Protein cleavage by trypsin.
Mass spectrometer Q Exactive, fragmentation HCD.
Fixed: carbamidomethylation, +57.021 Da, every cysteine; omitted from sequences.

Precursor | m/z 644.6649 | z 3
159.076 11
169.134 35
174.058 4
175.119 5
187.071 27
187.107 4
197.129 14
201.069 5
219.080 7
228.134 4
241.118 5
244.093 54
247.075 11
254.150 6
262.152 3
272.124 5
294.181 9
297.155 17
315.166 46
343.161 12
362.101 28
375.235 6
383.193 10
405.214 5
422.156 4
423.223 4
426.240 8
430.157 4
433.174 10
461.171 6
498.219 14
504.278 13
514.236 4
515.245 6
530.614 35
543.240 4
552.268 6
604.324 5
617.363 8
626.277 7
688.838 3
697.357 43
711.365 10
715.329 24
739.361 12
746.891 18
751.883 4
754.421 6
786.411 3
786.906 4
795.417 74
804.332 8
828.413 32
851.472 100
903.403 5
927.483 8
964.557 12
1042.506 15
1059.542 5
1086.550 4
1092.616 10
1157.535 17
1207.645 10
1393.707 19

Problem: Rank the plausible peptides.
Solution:
1. GEGVPVGEDQLPHIELSR [99%]

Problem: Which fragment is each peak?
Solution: 175.119 y1, 262.152 y2, 375.235 y3, 504.278 y4, 617.363 y5, 754.421 y6, 851.472 y7, 426.240 y7^2, 964.557 y8, 1092.616 y9, 1207.645 y10, 604.324 y10^2, 1393.707 y12, 697.357 y12^2, 746.891 y13^2, 795.417 y14^2, 187.071 b2, 244.093 b3, 343.161 b4, 688.838 y12-17^2, 786.411 y14-18^2, 786.906 y14-17^2, 159.076 a2, 315.166 a4, 169.134 int VP-28, 197.129 int VP, 254.150 int GVP, 383.193 int EGVP, 430.157 int GEDQ, 498.219 int PVGED, 626.277 int PVGEDQ

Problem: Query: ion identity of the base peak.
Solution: You are looking at y7 at m/z 851.472, which corresponds to the last 7 residues (PHIELSR), charge 1+.

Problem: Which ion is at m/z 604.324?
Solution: That's y10^2 at m/z 604.324, in other words the last 10 residues (DQLPHIELSR), charge 2+.

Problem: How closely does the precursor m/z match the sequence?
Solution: Error in ppm: -1.0 (calculated m/z 644.6656).

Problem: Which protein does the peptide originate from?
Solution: Tryptophan--tRNA ligase (trpS, O67115), residues 210 to 227.